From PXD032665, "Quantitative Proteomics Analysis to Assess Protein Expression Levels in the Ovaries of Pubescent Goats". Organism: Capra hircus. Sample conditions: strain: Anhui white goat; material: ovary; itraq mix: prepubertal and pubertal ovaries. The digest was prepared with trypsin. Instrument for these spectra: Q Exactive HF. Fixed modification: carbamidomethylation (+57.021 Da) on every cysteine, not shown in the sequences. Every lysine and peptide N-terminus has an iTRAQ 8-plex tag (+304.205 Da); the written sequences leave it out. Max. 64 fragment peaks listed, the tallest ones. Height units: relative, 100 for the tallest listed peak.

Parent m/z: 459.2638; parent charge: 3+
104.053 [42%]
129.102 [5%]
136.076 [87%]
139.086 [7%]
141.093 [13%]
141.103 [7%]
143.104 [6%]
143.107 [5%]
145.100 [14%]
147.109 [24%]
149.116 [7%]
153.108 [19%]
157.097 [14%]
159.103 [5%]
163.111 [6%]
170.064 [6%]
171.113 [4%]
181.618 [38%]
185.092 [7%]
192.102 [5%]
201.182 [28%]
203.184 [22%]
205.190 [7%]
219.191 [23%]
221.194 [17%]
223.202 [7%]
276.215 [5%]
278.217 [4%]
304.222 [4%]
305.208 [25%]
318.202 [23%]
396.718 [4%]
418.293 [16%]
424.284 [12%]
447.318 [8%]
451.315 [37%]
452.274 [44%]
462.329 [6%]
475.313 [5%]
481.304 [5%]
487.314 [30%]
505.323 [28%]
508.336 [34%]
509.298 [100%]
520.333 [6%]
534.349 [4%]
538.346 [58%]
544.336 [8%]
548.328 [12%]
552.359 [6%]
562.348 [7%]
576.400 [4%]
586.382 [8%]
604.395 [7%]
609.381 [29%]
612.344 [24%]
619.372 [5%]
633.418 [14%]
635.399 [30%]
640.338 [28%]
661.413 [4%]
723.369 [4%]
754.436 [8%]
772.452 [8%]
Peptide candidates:
1) FGMTPSK (99%)
Mods: only the fixed ones; Calculated monoisotopic mass: 1374.7791 Da; Error: -6.9 ppm; Intensity explained: 40%; Cleavages seen: 6 of 6; Neutral mass: 1374.770 Da; Residues whose order the peaks leave open: none
Peaks accounted for:
ion	m/z
imm(M)	104.05
cleaved tag	305.21
y3^2+	318.20
a1	424.28
y1	451.32
b1	452.27
a2	481.30
b2	509.30
y2-18	520.33
y2	538.35
a3	612.34
y3	635.40
b3	640.34
b4-18	723.37